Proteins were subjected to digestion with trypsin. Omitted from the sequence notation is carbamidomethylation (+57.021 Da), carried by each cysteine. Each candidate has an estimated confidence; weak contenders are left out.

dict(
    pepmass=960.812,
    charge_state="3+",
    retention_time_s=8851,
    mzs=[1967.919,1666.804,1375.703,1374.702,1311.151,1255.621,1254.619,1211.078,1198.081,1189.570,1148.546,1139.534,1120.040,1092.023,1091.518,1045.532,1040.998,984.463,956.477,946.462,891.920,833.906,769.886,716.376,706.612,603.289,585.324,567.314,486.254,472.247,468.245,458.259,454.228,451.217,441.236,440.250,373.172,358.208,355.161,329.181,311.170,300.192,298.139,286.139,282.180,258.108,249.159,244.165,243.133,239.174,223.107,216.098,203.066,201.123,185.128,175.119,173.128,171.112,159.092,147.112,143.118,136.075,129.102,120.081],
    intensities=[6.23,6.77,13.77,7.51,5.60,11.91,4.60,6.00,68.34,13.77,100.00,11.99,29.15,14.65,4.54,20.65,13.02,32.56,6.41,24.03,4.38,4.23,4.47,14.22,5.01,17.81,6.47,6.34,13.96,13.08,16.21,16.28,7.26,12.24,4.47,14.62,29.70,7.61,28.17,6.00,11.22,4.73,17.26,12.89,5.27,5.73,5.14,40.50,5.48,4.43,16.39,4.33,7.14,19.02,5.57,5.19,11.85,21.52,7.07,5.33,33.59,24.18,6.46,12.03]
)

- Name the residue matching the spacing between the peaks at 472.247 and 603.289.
  The gap equals 131.042 and corresponds to methionine (M), which has a residue mass of 131.040.

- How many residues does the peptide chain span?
  It has 26 residues.

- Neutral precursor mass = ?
  In daltons, 2879.414, from (m/z − 1.00728) × 3.

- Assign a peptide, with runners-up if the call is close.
  GLDSLVGGTIWDEYSNKVTELMNNPK
Match confidence: 99%
Other possibilities: none close

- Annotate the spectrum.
  1148.546 = y20++ | 1198.081 = y21++ | 244.165 = y2+ | 143.118 = a2+ | 984.463 = y16++ | 373.172 = b4+ | 1120.040 = y19++ | 355.161 = b4-H2O+ | 136.075 = Imm-Y | 946.462 = y8+ | 171.112 = b2+ | 1045.532 = y9+ | 201.123 = SL internal | 603.289 = y5+ | 458.259 = a5+ | 468.245 = b5-H2O+ | 716.376 = y6+ | 486.254 = b5+ | 1189.570 = y21-NH3++ | 472.247 = y4+ | 1040.998 = y17++ | 286.139 = b3+ | 1139.534 = y20-H2O++ | 173.128 = SL-CO internal | 358.208 = y3+ | 1374.702 = y12+ | 203.066 = DS internal | 159.092 = Imm-W | 1666.804 = y14+ | 585.324 = b6+ | 129.102 = y1-H2O+ | 567.314 = b6-H2O+ | 1967.919 = y16+ | 329.181 = GGTI internal | 243.133 = EL internal | 147.112 = y1+ | 282.180 = SLV-H2O internal | 300.192 = SLV internal | 1254.619 = y22++ | 1091.518 = y18++ | 216.098 = GGT internal | 833.906 = y14++

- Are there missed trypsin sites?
  After K17; 1 in total.

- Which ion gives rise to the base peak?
  Ion y20++ is the peak at m/z 1148.546: the last 20 residues (GGTIWDEYSNKVTELMNNPK), charge 2+.

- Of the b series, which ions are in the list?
  b2, b3, b4, b5 and b6.